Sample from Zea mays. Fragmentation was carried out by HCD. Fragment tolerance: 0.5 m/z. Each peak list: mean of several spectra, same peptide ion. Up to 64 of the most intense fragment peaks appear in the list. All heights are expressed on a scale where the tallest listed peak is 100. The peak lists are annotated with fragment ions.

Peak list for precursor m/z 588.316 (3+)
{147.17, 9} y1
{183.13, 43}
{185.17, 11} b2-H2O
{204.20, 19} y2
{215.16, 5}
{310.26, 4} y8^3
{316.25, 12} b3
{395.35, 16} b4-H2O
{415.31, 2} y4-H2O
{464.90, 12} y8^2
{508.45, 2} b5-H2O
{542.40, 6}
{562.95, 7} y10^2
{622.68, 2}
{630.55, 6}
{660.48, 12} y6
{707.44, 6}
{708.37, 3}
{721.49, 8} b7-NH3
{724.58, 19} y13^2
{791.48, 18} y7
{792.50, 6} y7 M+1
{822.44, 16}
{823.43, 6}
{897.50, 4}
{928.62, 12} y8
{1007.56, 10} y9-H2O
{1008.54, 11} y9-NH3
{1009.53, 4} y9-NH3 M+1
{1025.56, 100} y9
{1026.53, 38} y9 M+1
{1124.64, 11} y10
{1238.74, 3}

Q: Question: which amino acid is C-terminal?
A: Residue: lysine (K).

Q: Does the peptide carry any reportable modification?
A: Negative.

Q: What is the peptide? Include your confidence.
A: MAIPLLVPHMNLNDGK
ID confidence: 99%

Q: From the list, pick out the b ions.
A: b3.

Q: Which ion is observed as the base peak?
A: The ion y9 accounts for m/z 1025.56: the last 9 residues (PHMNLNDGK), charge 1+.

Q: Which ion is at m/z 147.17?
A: What appears at m/z 147.17 is y1, namely the last residue (K), charge 1+.